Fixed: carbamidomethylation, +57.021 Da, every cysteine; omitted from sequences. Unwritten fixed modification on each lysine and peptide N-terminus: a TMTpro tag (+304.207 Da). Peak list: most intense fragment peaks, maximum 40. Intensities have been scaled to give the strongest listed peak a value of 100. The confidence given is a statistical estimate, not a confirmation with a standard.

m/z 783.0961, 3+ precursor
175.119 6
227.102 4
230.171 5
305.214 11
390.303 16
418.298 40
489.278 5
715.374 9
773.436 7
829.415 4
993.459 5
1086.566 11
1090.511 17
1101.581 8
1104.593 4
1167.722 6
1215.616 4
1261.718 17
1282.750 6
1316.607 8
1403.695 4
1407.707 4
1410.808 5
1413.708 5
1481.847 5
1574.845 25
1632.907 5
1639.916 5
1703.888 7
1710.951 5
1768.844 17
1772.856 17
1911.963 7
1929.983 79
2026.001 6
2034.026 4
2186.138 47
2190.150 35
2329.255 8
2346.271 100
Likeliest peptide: IPEEPTDKNPETVNR - 0.99
Modifications: only the fixed ones; Molecular formula: C89[13C]14H169N23[15N]4O34; Calculated monoisotopic mass: 2346.2676 Da; Mass error: -0.5 ppm; Matched intensity: 44%; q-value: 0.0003; Observed mass: 2346.266 Da; Order not shown by the fragments: P2-E3, P5-D7, P10-E11, T12-N14
Identified fragments: [(175.119, "y1"), (227.102, "int(PE)"), (305.214, "tag ion"), (390.303, "a1"), (418.298, "b1"), (489.278, "y4"), (715.374, "y6"), (773.436, "b4"), (829.415, "y7"), (1086.566, "b7"), (1261.718, "y8"), (1574.845, "y11"), (1632.907, "b9"), (1703.888, "y12"), (1911.963, "y14-H2O"), (1929.983, "y14")]

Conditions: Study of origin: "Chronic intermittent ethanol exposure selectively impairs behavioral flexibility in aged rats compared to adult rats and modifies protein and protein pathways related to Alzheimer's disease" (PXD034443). The biological material was derived from Rattus norvegicus. The sample: material: hippocampus; time: aged (70 weeks old at start); tmt mix: ethanol gavage and water gavage rats; fraction: 18. The proteins had been digested by trypsin. Which instrument? Q Exactive HF.